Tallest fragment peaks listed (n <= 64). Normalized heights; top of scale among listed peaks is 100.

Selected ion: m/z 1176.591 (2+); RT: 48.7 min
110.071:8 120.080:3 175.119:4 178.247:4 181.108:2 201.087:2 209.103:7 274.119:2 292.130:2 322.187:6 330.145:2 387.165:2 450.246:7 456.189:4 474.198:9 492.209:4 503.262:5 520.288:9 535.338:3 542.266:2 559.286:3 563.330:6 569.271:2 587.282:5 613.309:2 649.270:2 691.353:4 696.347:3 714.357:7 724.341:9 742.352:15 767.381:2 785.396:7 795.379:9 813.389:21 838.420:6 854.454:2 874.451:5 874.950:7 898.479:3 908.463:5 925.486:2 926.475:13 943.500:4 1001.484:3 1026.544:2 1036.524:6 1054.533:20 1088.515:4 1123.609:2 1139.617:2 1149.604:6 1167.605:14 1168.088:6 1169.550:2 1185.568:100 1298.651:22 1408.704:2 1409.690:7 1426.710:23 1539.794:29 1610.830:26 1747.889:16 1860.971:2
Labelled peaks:
ion	m/z
y1 +R	175.119
y2 +F	322.187
y4 +PT	520.288
y6 +GN	691.353
y7 +F	838.420
y8 +Y	1001.484
y9 +S	1088.515
y10 +P	1185.568
y11 +I	1298.651
y12 +Q	1426.710
y13 +L	1539.794
y14 +A	1610.830
y15 +H	1747.889
y15^2	874.451
y16 +I	1860.971
b2 +EA	201.087
b5 +FGS	492.209
b7 +IH	742.352
b8 +A	813.389
b9 +L	926.475
b10 +Q	1054.533
b11 +I	1167.605
y4-NH3	503.262
y12-H2O	1408.704
y12-NH3	1409.690
b3-H2O	330.145
b4-H2O	387.165
b5-H2O	474.198
b6-H2O	587.282
b7-H2O	724.341
b8-H2O	795.379
b9-H2O	908.463
b10-H2O	1036.524
b11-H2O	1149.604
a7	714.357
a8	785.396
a9	898.479
a11	1139.617
p-NH3^2	1168.088
HA-CO internal	181.108
HA internal	209.103
FGS-H2O internal	274.119
FGS internal	292.130
HALQ internal	450.246
Imm-H	110.071
Imm-F	120.080
y15^2 13C	874.950
Putative IDs:
1. EAFGSIHALQIPSYFGNPTFR (prob. 99%)
Explained intensity: 91%
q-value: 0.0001
Precursor neutral mass: 2351.167 Da

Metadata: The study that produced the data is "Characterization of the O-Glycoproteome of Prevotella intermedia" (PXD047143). Sample: Prevotella intermedia ATCC 25611 = DSM 20706. The protease used was trypsin. Instrument for these spectra: Orbitrap Fusion Lumos.